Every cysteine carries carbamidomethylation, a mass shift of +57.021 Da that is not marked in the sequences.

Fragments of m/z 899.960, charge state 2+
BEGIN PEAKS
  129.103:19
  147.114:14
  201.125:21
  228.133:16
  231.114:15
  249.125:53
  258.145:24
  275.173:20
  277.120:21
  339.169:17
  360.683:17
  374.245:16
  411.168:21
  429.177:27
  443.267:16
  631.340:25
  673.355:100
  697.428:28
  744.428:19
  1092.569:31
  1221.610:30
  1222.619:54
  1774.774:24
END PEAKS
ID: EFTSLENSFIEQVQK (90%)
Elemental formula: C80H123N19O28
Calculated mass: 1797.8785 Da
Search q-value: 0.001
Protein's organism: Dictyostelium discoideum
Assignments:
147.114: y1 +K
275.173: y2 +Q
374.245: y3 +V
631.340: y5 +EQ
744.428: y6 +I
1092.569: y9 +NSF
1221.610: y10 +E
277.120: b2 +EF
129.103: y1-H2O
258.145: y2-NH3
249.125: a2
201.125: internal SL
228.133: internal QV

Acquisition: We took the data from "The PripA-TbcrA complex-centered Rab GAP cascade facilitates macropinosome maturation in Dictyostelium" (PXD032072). This one is from Dictyostelium discoideum. The study identifies the PripA-TbcrA complex acting as a Rab GAP cascade during macropinosome maturation in Dictyostelium. Proteins bound to PripA-GFP were pulled down with anti-GFP beads, separated by SDS-PAGE, and each lane was cut into three slices for LC-MS/MS. The protease here was trypsin. Precursors were fragmented using HCD; instrument: Q Exactive.